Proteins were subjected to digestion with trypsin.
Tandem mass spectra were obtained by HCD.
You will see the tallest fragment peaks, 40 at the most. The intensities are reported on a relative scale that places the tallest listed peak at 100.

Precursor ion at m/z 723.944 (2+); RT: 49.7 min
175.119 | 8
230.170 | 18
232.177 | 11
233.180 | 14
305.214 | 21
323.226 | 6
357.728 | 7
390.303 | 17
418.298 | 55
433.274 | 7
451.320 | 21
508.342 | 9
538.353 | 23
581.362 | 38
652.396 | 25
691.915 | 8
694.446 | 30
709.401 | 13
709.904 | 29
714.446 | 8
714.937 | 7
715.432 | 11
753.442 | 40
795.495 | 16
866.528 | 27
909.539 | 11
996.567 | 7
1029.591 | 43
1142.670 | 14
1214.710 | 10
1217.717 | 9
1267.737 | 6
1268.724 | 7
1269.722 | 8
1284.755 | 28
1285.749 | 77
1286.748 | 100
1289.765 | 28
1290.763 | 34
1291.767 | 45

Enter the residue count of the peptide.
The peptide has 7 residues.

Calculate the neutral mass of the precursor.
A neutral mass of 1445.873 Da follows from (m/z − 1.00728) × 2.

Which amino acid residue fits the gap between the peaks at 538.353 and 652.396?
The gap is 114.043, which matches asparagine (N), residue mass 114.043.

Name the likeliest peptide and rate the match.
[TMTpro]-LYLTNSK[TMTpro]
Certainty: 0.99
Alternatives: none

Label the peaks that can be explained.
305.214: intact tag | 390.303: a1 | 418.298: b1 | 451.320: y1 | 538.353: y2 | 581.362: b2 | 652.396: y3 | 694.446: b3 | 714.937: p-H2O²⁺ | 715.432: p-NH3²⁺ | 753.442: y4 | 795.495: b4 | 866.528: y5 | 909.539: b5 | 996.567: b6 | 1029.591: y6

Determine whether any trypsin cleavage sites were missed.
Missed cleavages: none.